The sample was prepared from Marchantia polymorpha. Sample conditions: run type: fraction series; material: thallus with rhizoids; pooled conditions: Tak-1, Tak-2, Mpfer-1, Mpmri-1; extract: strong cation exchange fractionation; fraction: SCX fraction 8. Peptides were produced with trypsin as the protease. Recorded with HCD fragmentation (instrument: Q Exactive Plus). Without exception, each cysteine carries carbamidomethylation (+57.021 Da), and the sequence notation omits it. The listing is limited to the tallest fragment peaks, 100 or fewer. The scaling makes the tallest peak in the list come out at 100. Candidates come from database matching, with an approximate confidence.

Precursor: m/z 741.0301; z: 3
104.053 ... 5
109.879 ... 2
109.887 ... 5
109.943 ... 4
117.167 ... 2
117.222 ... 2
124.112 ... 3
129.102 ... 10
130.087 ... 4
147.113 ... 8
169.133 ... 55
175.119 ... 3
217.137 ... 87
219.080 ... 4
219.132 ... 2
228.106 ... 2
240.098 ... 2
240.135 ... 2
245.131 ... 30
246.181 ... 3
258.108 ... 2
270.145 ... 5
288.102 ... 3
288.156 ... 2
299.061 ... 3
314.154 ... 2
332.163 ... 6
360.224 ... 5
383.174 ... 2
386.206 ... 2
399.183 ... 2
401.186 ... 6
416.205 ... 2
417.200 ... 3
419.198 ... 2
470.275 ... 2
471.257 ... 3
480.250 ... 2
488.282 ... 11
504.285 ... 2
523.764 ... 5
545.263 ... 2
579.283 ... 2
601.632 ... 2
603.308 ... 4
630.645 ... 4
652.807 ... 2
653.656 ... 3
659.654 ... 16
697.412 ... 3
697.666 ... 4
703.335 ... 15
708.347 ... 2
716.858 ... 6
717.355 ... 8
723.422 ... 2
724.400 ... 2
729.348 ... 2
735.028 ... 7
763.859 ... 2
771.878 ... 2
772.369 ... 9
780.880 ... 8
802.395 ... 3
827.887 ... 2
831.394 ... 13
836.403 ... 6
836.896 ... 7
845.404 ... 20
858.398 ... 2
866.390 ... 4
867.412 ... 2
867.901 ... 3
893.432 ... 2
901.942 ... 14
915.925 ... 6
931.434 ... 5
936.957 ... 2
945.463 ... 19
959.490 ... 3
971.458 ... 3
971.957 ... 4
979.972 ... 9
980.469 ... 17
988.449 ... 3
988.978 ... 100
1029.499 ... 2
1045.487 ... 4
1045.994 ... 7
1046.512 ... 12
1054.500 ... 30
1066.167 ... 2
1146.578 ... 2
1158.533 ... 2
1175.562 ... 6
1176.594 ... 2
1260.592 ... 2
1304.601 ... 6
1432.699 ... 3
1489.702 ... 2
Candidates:
1) IMSSIEQKEESKNNDQNVK | confident, 99%
Chemical formula: C90H153N27O36S; Mass error: -0.3 ppm; Cleavages seen: 18 of 18; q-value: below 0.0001
Peak identities:
imm(M)	104.053
y1-H2O	129.102
y1-NH3	130.087
y1	147.113
a2	217.137
int MS	219.080
int EQ-H2O	240.098
b2	245.131
y2	246.181
int EQ	258.108
int SSI-H2O	270.145
int SSI	288.156
b3-H2O	314.154
b3	332.163
y3	360.224
int EQK	386.206
b4-H2O	401.186
y7²⁺	416.205
int SSIE	417.200
b4	419.198
y4-H2O	470.275
y4-NH3	471.257
y8²⁺	480.250
y4	488.282
b9²⁺	523.764
b10-H2O²⁺	579.283
y5	603.308
y16³⁺	630.645
y11²⁺	652.807
y17³⁺	659.654
y18³⁺	703.335
y12-NH3²⁺	708.347
y12²⁺	716.858
y6	717.355
parent-H2O³⁺	735.028
y13-H2O²⁺	771.878
y13²⁺	780.880
y7	831.394
y14-H2O²⁺	836.403
y14-NH3²⁺	836.896
y14²⁺	845.404
b15-H2O²⁺	858.398
y15-NH3²⁺	893.432
y15²⁺	901.942
b16²⁺	931.434
y16-NH3²⁺	936.957
y16²⁺	945.463
y8	959.490
y17-H2O²⁺	979.972
y17-NH3²⁺	980.469
b17²⁺	988.449
y17²⁺	988.978
b9-NH3	1029.499
y18-H2O²⁺	1045.487
y18-NH3²⁺	1045.994
b9	1046.512
y18²⁺	1054.500
b10-NH3	1158.533
b10	1175.562
y11	1304.601
y12	1432.699